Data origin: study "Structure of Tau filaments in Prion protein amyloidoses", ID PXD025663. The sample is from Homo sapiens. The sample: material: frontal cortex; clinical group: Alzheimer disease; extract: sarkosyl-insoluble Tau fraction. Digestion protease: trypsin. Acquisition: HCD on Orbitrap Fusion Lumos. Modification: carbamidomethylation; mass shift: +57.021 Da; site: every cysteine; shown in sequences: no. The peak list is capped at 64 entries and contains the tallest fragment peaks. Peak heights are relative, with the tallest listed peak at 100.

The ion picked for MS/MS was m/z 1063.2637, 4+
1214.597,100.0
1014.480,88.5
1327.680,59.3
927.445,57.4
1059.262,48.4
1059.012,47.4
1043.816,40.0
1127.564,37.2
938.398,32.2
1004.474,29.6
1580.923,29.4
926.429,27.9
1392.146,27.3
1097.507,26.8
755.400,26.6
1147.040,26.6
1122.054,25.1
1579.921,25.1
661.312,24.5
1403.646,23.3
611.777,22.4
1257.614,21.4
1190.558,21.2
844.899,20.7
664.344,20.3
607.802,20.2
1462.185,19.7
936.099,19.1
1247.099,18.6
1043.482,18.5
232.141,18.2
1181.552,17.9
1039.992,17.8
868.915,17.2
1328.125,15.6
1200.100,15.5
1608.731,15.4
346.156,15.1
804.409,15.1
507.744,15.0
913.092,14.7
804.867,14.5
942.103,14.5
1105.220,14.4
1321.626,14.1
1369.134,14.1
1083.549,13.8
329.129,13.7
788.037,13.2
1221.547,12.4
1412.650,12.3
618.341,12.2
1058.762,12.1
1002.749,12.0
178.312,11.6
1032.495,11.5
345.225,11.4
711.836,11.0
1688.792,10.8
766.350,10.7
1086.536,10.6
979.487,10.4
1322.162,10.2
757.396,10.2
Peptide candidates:
* DEERHVGDLGNVTADKDGVADVSIEDSVISLSGDHCIIGR [0.99]
Formula: C175H285N53O68S | Theoretical neutral mass: 4249.0193 Da | Share of listed intensity explained: 76% | Bonds covered: 25 of 39 | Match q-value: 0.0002 | Protein: Superoxide dismutase [Cu-Zn] (SOD1, P00441) | Position in protein: 77-116 | Species: Homo sapiens | Measured neutral mass: 4249.026 Da
Annotated peaks:
m/z 232.141: y_2
m/z 345.225: y_3
m/z 507.744: y_9(2+)
m/z 607.802: y_11(2+)
m/z 611.777: b_11(2+)
m/z 618.341: y_5
m/z 661.312: b_12(2+)
m/z 664.344: y_12(2+)
m/z 711.836: b_13(2+)
m/z 755.400: y_6
m/z 757.396: y_14(2+)
m/z 766.350: b_6
m/z 804.867: b_15(2+)
m/z 868.915: b_16(2+)
m/z 913.092: b_26(3+)
m/z 926.429: b_17(2+)
m/z 927.445: y_8
m/z 938.398: b_8
m/z 942.103: b_27(3+)
m/z 979.487: y_18(2+)
m/z 1004.474: b_19(2+)
m/z 1014.480: y_9
m/z 1039.992: b_20(2+)
m/z 1058.762: precursor-H2O(4+)
m/z 1059.012: precursor-NH3(4+)
m/z 1059.262: precursor-NH3(4+) iso1
m/z 1086.536: y_20(2+)
m/z 1097.507: b_21(2+)
m/z 1122.054: y_21(2+)
m/z 1127.564: y_10
m/z 1147.040: b_22(2+)
m/z 1181.552: b_23-H2O(2+)
m/z 1190.558: b_23(2+)
m/z 1200.100: y_23(2+)
m/z 1214.597: y_11
m/z 1247.099: b_24(2+)
m/z 1257.614: y_24(2+)
m/z 1321.626: b_12
m/z 1327.680: y_12
m/z 1369.134: b_26(2+)
m/z 1403.646: b_27-H2O(2+)
m/z 1412.650: b_27(2+)
m/z 1462.185: b_28(2+)
m/z 1608.731: b_15